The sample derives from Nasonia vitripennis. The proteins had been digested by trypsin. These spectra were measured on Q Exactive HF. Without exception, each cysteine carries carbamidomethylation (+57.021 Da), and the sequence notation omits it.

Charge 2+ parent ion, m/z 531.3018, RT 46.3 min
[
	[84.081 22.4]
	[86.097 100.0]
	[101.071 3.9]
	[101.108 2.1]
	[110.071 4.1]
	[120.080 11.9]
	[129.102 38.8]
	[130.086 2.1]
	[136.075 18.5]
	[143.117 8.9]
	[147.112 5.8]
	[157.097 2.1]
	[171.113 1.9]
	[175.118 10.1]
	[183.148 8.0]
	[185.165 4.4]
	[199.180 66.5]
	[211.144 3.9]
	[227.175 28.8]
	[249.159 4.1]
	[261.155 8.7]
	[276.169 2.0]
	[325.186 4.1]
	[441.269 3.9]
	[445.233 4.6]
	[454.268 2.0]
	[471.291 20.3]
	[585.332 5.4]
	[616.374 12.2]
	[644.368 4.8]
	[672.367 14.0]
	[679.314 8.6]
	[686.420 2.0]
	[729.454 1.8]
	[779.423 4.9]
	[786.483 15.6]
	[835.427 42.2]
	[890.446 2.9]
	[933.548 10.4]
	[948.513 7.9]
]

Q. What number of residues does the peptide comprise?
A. Residues: 9.

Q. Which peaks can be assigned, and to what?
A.
y1: 147.112
y2: 261.155
y4: 471.291
y5: 585.332
y6: 672.367
y7: 835.427
y8: 948.513
b2: 227.175
y1-18: 129.102
y1-17: 130.086
y4-17: 454.268
a2: 199.180
PL-28 internal: 183.148
PL internal: 211.144
NPL internal: 325.186
imm. K-17: 84.081
imm. L/I: 86.097
imm. K: 101.108
imm. Y: 136.075

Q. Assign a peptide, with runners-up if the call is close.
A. ILYSNPLNK
Confidence: 0.99

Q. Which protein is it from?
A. Uncharacterized protein (100114322, A0A7M7GCR3), residues 81 to 89.